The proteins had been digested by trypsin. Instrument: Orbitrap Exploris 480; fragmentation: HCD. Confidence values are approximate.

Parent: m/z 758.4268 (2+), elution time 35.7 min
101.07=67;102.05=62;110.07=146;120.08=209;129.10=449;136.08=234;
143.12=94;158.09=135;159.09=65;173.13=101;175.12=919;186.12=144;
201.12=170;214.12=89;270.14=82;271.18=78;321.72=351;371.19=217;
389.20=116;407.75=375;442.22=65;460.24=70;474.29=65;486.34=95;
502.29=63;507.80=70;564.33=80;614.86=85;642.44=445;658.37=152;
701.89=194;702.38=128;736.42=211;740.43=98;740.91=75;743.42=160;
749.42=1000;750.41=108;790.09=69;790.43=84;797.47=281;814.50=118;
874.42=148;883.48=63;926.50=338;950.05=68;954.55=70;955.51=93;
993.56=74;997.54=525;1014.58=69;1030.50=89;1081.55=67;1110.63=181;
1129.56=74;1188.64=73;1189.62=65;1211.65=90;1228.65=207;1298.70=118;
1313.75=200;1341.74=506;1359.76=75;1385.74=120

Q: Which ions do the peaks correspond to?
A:
y1: 175.12
y4: 486.34
y5: 642.44
y7: 814.50
y7(2+): 407.75
y9: 1014.58
y9(2+): 507.80
y10(2+): 564.33
y11(2+): 614.86
y12(2+): 658.37
y13(2+): 701.89
b2: 201.12
b4: 389.20
b5: 502.29
b7: 702.38
b9: 874.42
b10: 1030.50
b11: 1129.56
b12: 1228.65
b13: 1341.74
y1-NH3: 158.09
y2-NH3: 271.18
y7-NH3: 797.47
y8-NH3: 926.50
y9-NH3: 997.54
y10-NH3: 1110.63
y11-NH3: 1211.65
y12-NH3: 1298.70
y13-NH3: 1385.74
b3-H2O: 270.14
b4-H2O: 371.19
a2: 173.13
a5: 474.29
a13: 1313.75
precursor-H2O(2+): 749.42
immonium E: 102.05

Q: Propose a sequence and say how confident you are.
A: ISSTLAEGDRVVIR
Confidence: firm